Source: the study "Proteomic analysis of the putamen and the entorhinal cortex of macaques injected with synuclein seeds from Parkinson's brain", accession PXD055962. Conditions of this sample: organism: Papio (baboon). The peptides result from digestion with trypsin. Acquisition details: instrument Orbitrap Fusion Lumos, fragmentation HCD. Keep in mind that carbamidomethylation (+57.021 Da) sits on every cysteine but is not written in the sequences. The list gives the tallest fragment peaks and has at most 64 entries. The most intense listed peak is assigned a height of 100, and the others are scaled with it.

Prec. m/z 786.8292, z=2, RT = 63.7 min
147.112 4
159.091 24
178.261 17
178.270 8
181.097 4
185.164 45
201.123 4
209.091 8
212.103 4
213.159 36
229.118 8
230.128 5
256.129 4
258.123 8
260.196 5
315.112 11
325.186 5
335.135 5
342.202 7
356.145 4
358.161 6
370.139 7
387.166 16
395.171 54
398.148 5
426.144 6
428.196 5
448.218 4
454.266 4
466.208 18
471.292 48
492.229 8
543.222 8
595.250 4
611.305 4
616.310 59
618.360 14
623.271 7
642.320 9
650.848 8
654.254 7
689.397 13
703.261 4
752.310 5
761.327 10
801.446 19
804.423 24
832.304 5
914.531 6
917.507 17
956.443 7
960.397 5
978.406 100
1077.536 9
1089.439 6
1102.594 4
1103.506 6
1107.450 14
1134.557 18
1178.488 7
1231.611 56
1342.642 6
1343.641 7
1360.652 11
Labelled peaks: 147.11 [y1+] | 492.23 [y4+] | 623.27 [y5+] | 752.31 [y6+] | 978.41 [y8+] | 1107.45 [y9+] | 1178.49 [y10+] | 209.09 [b2+] | 395.17 [b3+] | 466.21 [b4+] | 595.25 [b5+] | 960.40 [y8-H2O+] | 1089.44 [y9-H2O+] | 181.10 [a2+] | 356.15 [internal-EPE] | 387.17 [internal-WAE] | 703.26 [internal-PEEMSE] | 159.09 [imm W]
Peptide: (pyro)-QPWAEPEEMSEEK
Probability correct: 0.99
Modified residues: cyclisation to pyroglutamate on the N-terminus
Elemental formula: C68H97N15O26S
Error: -0.7 ppm
Intensity explained: 34%
Source protein: Vesicular glutamate transporter 1 (SLC17A7, A0A0A0MUK5)
Location: 495-507